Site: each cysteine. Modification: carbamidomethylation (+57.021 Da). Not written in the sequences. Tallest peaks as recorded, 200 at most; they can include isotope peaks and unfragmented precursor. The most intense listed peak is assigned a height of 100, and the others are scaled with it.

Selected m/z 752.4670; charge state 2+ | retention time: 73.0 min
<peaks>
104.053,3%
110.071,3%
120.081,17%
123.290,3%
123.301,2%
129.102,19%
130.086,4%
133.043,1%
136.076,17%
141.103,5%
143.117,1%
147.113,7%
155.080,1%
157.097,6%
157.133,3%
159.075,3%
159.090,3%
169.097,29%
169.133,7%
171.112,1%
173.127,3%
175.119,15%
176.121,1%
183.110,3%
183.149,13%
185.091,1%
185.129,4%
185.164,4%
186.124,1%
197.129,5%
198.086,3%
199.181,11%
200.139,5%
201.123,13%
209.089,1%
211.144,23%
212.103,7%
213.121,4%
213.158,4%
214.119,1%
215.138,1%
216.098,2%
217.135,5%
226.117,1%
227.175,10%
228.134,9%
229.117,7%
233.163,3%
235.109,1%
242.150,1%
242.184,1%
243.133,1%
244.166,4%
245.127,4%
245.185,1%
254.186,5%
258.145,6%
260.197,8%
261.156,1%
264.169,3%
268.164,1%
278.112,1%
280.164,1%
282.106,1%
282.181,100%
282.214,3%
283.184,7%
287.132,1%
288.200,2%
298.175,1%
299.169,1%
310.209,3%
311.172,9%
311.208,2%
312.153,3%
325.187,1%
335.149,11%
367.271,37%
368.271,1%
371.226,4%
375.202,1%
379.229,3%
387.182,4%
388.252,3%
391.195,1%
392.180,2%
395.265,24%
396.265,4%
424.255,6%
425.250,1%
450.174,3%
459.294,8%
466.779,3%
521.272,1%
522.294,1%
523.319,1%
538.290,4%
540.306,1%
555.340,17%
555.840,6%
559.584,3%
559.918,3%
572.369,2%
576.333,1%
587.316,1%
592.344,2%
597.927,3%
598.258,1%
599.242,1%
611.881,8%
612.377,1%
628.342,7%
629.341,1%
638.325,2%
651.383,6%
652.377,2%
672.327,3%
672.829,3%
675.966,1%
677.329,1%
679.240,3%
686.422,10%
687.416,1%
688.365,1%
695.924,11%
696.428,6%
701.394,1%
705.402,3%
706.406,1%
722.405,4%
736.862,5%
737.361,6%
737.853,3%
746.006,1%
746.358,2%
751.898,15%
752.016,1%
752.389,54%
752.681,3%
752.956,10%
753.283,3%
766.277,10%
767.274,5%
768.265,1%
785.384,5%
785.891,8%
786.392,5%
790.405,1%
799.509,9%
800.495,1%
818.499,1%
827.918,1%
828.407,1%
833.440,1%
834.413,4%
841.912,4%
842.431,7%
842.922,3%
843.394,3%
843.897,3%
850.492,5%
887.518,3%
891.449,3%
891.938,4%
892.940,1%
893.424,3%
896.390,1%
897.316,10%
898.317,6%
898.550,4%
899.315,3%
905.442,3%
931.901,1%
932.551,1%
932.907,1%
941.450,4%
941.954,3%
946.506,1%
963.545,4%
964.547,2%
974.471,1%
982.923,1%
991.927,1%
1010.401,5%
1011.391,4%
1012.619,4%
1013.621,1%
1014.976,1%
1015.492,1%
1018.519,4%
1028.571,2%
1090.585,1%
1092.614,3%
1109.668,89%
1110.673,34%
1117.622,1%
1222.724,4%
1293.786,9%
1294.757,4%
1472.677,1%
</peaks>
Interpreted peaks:
129.102: y1-18
130.086: y1-17
141.103: int(PA-28)
147.113: y1
157.133: int(AL-28)
169.097: int(PA)
183.149: a2
185.129: int(AL)
185.164: int(VI-28)
186.124: int(NV-28)
200.139: int(IN-28)
211.144: b2
212.103: int(PN)
213.158: int(VI)
214.119: int(NV)
228.134: int(IN)
242.150: int(QL)
254.186: a3
260.197: y2
264.169: b3-18
282.181: b3
283.184: b3 iso1
299.169: int(NIA)
311.172: int(PNV)
325.187: int(LPN)
367.271: a4
368.271: a4 iso1
371.226: y3-17
388.252: y3
395.265: b4
396.265: b4 iso1
424.255: int(LPNV)
459.294: y4
555.340: y10^2
555.840: y10^2 iso1
572.369: y5
592.344: int(PALPNV)
611.881: y11^2
651.383: int(PNVINI)
686.422: y6
687.416: b7-18
695.924: y13^2
696.428: y13^2 iso1
799.509: y7
800.495: b8-18
932.551: b9
1012.619: y9
1013.621: y9 iso1
1109.668: y10
1110.673: y10 iso1
1293.786: y12
Candidate: LPALPNVINIAQLK
Est. probability: 99%
Alternative assignments: none
Modifications: none; Theoretical neutral mass: 1502.9184 Da; Precursor error: +0.7 ppm; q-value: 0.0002; Observed mass: 1502.919 Da; Order taken from the database: N6-V7

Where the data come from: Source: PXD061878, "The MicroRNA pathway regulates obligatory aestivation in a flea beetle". Taxonomy: Psylliodes chrysocephalus. Sample details: material: whole body, adult females (pool of 4). Proteolysis was carried out with trypsin. The instrument in this experiment was Q Exactive; ions were fragmented by HCD.